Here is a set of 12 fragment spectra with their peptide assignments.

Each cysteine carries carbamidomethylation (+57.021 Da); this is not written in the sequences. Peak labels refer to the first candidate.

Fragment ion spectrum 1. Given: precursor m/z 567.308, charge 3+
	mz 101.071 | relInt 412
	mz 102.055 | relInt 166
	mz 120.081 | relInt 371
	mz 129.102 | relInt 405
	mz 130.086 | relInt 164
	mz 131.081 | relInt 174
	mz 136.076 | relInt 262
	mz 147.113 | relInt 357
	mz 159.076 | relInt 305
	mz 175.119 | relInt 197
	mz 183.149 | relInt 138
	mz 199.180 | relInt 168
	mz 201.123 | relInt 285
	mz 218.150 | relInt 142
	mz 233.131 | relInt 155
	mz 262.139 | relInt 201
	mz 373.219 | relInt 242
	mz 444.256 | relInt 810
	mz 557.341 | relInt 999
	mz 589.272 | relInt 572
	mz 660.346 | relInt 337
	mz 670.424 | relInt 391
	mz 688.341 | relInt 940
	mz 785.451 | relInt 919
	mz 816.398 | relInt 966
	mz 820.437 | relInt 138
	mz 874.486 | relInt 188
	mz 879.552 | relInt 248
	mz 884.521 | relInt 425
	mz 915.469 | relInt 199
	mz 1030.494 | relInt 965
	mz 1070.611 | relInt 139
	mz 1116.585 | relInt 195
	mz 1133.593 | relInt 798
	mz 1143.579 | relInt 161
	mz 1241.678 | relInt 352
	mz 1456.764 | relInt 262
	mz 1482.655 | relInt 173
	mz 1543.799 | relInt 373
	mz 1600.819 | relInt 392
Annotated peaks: 175.12 = y1 +R, 373.22 = y3 +TP, 444.26 = y4 +A, 557.34 = y5 +L, 670.42 = y6 +I, 785.45 = y7 +D, 884.52 = y8 +V, 589.27 = b5, 688.34 = b6 +V, 816.40 = b7 +Q, 915.47 = b8 +V, 1030.49 = b9 +D, 1143.58 = b10 +I, 660.35 = a6, 101.07 = Q immonium, 136.08 = Y immonium
Candidate: DRYPGVQVDILATPR (high)
Monoisotopic mass: 1698.9053 Da
Stretches of unproven order: D1-G5, T13-P14

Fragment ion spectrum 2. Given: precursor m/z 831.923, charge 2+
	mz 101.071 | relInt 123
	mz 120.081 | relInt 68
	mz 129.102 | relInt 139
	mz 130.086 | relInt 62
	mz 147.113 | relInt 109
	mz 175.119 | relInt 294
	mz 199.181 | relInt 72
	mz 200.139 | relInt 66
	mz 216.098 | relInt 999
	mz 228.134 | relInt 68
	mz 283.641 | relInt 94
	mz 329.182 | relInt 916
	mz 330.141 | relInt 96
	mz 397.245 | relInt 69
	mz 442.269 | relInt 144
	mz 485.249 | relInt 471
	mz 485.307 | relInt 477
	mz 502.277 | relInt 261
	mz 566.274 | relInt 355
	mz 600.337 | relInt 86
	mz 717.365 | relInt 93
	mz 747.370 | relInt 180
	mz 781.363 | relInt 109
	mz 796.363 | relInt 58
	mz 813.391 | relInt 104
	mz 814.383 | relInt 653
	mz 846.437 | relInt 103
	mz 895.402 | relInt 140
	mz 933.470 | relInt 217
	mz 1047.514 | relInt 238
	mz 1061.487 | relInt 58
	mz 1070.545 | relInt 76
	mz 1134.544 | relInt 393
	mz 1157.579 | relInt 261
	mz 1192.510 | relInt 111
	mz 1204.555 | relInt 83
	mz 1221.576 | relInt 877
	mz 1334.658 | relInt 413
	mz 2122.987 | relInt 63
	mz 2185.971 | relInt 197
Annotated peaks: 147.11 = y1 +K, 485.31 = y5, 600.34 = y6 +D, 747.37 = y7 +M[Oxidation], 846.44 = y8 +V, 933.47 = y9 +S, 1047.51 = y10 +N, 1134.54 = y11 +S, 1221.58 = y12 +S, 1334.66 = y13 +L, 216.10 = b2 +TN, 329.18 = b3 +L, 442.27 = b4 +L, 129.10 = y1-H2O, 130.09 = y1-NH3, 1070.55 = y11-CH4SO, 1157.58 = y12-CH4SO, 1204.56 = y12-NH3, 200.14 = int. NL-CO, 228.13 = int. NL
Candidate: TNLLSSNSVM[Oxidation]DPAGIK (high)
Monoisotopic mass: 1661.8294 Da
Protein: Nuclear pore complex protein NDC1a (NbNDC1a, W6JJ96)
Stretches of unproven order: T1-N2, P12-I15

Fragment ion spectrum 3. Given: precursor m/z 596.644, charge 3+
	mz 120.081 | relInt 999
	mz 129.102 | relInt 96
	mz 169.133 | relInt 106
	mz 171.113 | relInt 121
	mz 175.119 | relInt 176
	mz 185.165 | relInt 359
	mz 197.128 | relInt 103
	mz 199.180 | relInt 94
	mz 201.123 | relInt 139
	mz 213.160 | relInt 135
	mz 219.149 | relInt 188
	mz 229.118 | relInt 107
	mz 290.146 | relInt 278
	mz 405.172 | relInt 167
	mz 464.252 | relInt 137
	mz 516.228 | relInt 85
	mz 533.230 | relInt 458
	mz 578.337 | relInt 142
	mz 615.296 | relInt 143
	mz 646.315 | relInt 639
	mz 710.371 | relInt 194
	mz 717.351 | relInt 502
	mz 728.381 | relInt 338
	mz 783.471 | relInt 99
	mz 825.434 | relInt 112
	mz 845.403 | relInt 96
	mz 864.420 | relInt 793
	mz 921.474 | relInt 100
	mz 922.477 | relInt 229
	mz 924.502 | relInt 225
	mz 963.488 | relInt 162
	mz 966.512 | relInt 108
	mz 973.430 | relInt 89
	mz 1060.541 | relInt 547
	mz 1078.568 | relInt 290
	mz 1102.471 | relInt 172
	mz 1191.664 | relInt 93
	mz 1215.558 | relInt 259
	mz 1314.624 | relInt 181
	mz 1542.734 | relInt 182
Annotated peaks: 175.12 = y1 +R, 290.15 = y2 +D, 405.17 = y3 +D, 533.23 = y4 +Q, 646.32 = y5 +L, 717.35 = y6 +A, 864.42 = y7 +F, 963.49 = y8 +V, 1060.54 = y9 +P, 213.16 = b2 +VL, 615.30 = b6, 728.38 = b7 +L, 825.43 = b8 +P, 924.50 = b9 +V, 710.37 = b7-H2O, 185.17 = a2, 169.13 = int. PV-CO, 171.11 = int. LG, 197.13 = int. PV, 201.12 = int. DL-CO, 229.12 = int. DL, 120.08 = F immonium
Candidate: VLGTEDLPVFALQDDR (high)
Monoisotopic mass: 1786.9101 Da
Stretches of unproven order: V1-L2, G3-D6

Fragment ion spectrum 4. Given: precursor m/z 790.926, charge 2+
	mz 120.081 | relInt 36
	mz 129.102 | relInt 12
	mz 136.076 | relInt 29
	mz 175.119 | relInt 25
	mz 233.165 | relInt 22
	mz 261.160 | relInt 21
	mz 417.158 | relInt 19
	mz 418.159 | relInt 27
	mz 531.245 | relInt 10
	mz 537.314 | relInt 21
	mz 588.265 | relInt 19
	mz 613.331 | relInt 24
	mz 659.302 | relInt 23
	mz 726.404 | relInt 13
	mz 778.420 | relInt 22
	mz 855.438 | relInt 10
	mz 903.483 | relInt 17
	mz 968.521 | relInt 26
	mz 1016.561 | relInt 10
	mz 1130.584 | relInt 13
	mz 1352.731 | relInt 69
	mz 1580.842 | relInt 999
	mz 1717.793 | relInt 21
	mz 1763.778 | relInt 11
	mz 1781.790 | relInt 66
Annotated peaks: 175.12 = y1 +R, 855.44 = y6, 968.52 = y7 +I, 1352.73 = y10 +RLD, 613.33 = b5, 1130.58 = b9, 1580.84 = precursor, 120.08 = F immonium, 136.08 = Y immonium
Candidate: IDRLDIFQEYIR (fairly high)
Monoisotopic mass: 1579.8358 Da
Stretches of unproven order: I1-D2, R3-D5, F7-E9, Y10-I11

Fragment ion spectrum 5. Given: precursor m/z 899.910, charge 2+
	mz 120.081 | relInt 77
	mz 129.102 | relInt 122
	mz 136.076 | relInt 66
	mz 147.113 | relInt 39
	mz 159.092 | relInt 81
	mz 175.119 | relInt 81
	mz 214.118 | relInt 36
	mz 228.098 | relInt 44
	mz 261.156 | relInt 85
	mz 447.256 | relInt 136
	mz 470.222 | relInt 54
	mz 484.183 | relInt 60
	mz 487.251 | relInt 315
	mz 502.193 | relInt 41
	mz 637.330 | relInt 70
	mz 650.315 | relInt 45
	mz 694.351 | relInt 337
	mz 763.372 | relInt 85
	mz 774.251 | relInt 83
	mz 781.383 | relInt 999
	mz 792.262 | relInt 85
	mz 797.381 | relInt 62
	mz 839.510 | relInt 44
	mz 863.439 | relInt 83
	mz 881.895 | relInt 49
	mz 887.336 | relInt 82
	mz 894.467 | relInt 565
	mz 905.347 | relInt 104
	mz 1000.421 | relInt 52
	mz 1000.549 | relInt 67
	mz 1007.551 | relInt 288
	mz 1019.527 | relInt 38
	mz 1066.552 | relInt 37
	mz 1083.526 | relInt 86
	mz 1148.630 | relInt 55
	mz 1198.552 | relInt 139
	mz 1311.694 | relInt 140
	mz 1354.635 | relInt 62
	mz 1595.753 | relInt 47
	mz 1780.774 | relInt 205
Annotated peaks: 175.12 = y1 +R, 863.44 = y8, 1083.53 = y10 +GY, 1198.55 = y11 +D, 1354.64 = y13 +GV, 502.19 = b4, 1019.53 = y10-CH4SO, 484.18 = b4-H2O, 136.08 = Y immonium, 159.09 = W immonium
Candidate: EEWGVDGYGSM[Oxidation]NGLIR (fairly high)
Monoisotopic mass: 1797.7992 Da
Stretches of unproven order: E1-W3, G7-Y8, G9-I15

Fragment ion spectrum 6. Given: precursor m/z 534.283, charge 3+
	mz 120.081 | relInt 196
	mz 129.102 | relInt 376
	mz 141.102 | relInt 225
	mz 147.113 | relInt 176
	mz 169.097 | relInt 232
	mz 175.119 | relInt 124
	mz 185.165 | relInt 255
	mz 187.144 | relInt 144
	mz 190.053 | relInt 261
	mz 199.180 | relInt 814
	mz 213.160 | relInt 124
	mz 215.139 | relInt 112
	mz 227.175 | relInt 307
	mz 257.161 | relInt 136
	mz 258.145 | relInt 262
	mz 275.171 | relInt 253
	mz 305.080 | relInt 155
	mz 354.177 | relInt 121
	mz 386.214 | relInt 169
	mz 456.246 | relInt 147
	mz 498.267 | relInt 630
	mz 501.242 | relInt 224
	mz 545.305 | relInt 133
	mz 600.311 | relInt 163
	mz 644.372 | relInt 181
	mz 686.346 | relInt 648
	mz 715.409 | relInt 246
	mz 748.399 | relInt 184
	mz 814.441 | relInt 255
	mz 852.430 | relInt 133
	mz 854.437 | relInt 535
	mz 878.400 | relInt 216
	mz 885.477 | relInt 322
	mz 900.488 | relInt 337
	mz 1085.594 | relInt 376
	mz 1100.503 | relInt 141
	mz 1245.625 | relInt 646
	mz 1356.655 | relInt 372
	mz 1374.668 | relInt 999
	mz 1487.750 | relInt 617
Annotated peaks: 147.11 = y1 +K, 275.17 = y2 +Q, 686.35 = y6, 814.44 = y7 +K, 885.48 = y8 +A, 1085.59 = y10 +SL, 1245.63 = y11 +C, 1374.67 = y12 +E, 1487.75 = y13 +L, 227.18 = b2 +IL, 129.10 = y1-H2O, 257.16 = y2-H2O, 258.15 = y2-NH3, 1356.66 = y12-H2O, 498.27 = b9-NH3(2+), 199.18 = a2
Candidate: ILECSLAKPQADQK (high)
Monoisotopic mass: 1599.8290 Da
Stretches of unproven order: S5-L6, P9-D12

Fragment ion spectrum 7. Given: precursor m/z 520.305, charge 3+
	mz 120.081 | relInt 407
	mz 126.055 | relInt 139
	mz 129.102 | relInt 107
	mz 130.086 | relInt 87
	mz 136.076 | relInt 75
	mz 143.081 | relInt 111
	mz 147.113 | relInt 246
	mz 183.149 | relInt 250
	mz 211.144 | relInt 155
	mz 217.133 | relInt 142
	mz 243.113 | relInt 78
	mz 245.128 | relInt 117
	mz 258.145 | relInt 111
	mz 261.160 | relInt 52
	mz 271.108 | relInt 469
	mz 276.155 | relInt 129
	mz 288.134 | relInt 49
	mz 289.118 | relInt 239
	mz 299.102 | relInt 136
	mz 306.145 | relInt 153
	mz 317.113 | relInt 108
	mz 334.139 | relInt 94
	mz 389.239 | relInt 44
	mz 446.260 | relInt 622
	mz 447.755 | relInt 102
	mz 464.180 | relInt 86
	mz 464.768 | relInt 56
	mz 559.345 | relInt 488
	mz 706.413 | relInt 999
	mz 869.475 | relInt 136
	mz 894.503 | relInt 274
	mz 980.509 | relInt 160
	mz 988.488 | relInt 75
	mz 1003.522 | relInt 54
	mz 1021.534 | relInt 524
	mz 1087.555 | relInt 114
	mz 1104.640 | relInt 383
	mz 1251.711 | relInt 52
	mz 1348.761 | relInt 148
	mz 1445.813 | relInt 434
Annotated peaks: 147.11 = y1 +K, 894.50 = y8, 447.76 = y8(2+), 1104.64 = y10 +PL, 1251.71 = y11 +F, 1348.76 = y12 +P, 1445.81 = y13 +P, 211.14 = b2 +LP, 129.10 = y1-H2O, 130.09 = y1-NH3, 183.15 = a2, 120.08 = F immonium
Candidate: LPPFPLPSHDVIVK (fairly high)
Monoisotopic mass: 1557.8919 Da
Stretches of unproven order: P5-L6, P7-V13

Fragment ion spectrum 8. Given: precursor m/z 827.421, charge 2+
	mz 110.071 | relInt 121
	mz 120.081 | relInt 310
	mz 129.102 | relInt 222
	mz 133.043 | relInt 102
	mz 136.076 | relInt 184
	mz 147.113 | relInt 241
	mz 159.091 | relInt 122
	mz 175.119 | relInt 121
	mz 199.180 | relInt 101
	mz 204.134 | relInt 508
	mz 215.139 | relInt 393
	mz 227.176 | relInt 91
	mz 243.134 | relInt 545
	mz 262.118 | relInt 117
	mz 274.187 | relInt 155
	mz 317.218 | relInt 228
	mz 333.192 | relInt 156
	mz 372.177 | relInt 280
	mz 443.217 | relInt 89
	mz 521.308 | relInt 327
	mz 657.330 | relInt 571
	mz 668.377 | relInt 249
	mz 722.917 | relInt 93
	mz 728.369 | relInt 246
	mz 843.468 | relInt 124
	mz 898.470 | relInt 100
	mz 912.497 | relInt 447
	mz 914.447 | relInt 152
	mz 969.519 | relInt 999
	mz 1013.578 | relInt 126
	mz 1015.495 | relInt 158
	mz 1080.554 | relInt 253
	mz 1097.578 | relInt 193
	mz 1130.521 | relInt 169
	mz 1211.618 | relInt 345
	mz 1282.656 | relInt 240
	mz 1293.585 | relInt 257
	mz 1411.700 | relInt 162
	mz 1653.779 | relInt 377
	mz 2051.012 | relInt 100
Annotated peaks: 147.11 = y1 +K, 204.13 = y2 +G, 317.22 = y3 +I, 521.31 = y5 +GF, 668.38 = y6 +F, 912.50 = y8 +PF, 969.52 = y9 +G, 1097.58 = y10 +Q, 1211.62 = y11 +N, 1282.66 = y12 +A, 1411.70 = y13 +E, 243.13 = b2 +LE, 372.18 = b3 +E, 443.22 = b4 +A, 129.10 = y1-H2O, 1080.55 = y10-NH3, 215.14 = a2, 120.08 = F immonium
Candidate: LEEANQGPFFGFIGK (high)
Monoisotopic mass: 1652.8199 Da
Stretches of unproven order: L1-E2, P8-F9, G11-F12

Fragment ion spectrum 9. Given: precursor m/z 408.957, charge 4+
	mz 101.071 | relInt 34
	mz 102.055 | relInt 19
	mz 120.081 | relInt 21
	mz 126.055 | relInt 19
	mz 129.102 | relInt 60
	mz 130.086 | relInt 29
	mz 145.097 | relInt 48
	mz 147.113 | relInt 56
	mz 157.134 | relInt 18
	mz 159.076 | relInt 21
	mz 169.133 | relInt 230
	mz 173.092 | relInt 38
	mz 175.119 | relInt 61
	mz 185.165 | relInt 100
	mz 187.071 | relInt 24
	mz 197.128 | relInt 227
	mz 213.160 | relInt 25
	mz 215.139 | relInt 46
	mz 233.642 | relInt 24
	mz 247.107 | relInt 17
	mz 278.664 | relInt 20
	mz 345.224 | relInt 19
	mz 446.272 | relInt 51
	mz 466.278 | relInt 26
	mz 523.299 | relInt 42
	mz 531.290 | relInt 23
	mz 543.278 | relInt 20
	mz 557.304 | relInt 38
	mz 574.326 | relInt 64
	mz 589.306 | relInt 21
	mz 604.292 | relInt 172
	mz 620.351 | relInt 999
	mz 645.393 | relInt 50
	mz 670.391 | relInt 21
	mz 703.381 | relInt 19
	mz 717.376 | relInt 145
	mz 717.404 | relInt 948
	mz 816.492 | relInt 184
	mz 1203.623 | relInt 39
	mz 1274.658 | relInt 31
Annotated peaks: 147.11 = y1 +K, 1203.62 = y10, 1274.66 = y11 +A, 173.09 = b2 +TA, 129.10 = y1-H2O, 130.09 = y1-NH3, 145.10 = a2, 101.07 = Q immonium, 102.06 = E immonium
Candidate: TADAADEQALKDKEK (fairly high)
Monoisotopic mass: 1631.8002 Da
Stretches of unproven order: T1-A2, D3-A4, D6-E14

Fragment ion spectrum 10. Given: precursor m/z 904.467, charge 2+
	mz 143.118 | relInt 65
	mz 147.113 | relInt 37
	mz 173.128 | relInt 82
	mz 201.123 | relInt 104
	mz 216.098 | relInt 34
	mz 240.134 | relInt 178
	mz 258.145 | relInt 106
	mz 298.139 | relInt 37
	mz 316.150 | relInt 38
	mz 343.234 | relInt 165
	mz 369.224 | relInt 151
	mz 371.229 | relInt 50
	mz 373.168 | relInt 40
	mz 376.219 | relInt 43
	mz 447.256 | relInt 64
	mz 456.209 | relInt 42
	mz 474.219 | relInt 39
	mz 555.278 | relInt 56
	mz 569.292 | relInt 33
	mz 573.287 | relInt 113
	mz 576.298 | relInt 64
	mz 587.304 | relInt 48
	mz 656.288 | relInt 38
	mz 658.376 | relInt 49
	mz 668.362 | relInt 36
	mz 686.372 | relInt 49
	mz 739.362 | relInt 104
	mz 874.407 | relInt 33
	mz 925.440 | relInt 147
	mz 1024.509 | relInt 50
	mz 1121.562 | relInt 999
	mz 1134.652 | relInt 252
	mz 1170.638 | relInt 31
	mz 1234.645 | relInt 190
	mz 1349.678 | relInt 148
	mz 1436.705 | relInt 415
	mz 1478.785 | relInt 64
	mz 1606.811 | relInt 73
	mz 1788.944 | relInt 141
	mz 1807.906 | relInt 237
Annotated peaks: 147.11 = y1 +K, 376.22 = y4 +GAT, 447.26 = y5 +A, 576.30 = y6 +E, 739.36 = y7 +Y, 925.44 = y8 +W, 1024.51 = y9 +V, 1121.56 = y10 +P, 1234.65 = y11 +L, 1349.68 = y12 +D, 1436.71 = y13 +S, 1606.81 = y15 +GI, 201.12 = b2 +VT, 258.15 = b3 +G, 371.23 = b4 +I, 573.29 = b6 +SD, 686.37 = b7 +L, 240.13 = b3-H2O, 555.28 = b6-H2O, 668.36 = b7-H2O, 173.13 = a2, 343.23 = a4, 658.38 = a7, 298.14 = int. ISD-H2O, 316.15 = int. ISD
Candidate: VTGISDLPVWYEAGATK at M+1 (fairly high)
Monoisotopic mass: 1805.9200 Da
Stretches of unproven order: V1-T2, G14-T16

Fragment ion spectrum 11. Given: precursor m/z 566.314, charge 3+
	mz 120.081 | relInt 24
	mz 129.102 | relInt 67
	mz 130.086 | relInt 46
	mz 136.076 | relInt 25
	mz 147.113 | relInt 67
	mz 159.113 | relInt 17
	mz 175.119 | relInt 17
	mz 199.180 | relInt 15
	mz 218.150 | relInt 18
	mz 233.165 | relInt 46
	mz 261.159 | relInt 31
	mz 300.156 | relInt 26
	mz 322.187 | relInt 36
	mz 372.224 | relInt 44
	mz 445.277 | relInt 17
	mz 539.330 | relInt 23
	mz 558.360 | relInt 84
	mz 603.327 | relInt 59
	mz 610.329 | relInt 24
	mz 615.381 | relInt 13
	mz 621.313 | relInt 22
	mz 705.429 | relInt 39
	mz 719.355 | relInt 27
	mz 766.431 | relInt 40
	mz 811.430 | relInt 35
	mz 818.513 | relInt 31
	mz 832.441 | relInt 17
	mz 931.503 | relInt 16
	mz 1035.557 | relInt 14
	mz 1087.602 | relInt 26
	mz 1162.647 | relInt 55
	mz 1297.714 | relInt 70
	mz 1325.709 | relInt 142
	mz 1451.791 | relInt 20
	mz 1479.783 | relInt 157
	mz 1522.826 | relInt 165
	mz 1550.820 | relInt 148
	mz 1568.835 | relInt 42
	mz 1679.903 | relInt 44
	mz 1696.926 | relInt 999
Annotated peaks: 147.11 = y1 +K, 218.15 = y2 +A, 372.22 = y4 +PG, 931.50 = y8, 1087.60 = y9 +R, 610.33 = b5, 766.43 = b6 +R, 1162.65 = b9 +PLW, 1325.71 = b10 +Y, 1479.78 = b12 +PG, 1550.82 = b13 +A, 129.10 = y1-H2O, 130.09 = y1-NH3, 1522.83 = y13-H2O, 1297.71 = a10, 1451.79 = a12, 1696.93 = precursor, 136.08 = Y immonium
Candidate: RQIPDRPLWYPGAK (fairly high)
Monoisotopic mass: 1695.9209 Da
Stretches of unproven order: R1-D5, P7-W9, P11-G12

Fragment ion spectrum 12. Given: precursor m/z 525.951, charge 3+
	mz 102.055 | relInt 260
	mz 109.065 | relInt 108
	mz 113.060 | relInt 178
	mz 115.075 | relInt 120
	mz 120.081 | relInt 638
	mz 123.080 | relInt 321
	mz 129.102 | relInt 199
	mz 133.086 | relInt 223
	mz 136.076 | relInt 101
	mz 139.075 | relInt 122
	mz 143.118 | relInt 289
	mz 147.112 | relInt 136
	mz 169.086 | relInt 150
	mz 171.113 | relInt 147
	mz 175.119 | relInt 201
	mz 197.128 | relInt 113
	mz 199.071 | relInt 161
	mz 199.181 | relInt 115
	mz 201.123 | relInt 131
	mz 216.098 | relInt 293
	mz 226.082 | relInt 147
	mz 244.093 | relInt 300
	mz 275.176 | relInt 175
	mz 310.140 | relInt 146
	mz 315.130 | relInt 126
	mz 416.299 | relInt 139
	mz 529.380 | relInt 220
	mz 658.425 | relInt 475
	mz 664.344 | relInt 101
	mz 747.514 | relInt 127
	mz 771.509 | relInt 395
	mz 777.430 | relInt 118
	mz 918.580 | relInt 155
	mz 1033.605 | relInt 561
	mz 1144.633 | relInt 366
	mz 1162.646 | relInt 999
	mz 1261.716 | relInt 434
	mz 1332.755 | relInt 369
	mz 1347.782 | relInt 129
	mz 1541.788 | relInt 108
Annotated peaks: 175.12 = y1 +R, 416.30 = y3 +LK, 529.38 = y4 +L, 658.43 = y5 +E, 771.51 = y6 +L, 918.58 = y7 +F, 1033.61 = y8 +D, 1162.65 = y9 +E, 1261.72 = y10 +V, 1332.76 = y11 +A, 244.09 = b2 +NE, 315.13 = b3 +A, 1144.63 = y9-H2O, 226.08 = b2-H2O, 216.10 = a2, 143.12 = int. AV-CO, 171.11 = int. AV, 102.06 = E immonium, 120.08 = F immonium
Candidate: NEAVEDFLELLKR (high)
Monoisotopic mass: 1574.8304 Da
Stretches of unproven order: N1-E2, L11-K12

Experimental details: Sample: Nicotiana benthamiana. Proteolysis: trypsin. Processing: isotope clusters collapsed and converted to charge 1; other peaks left as measured.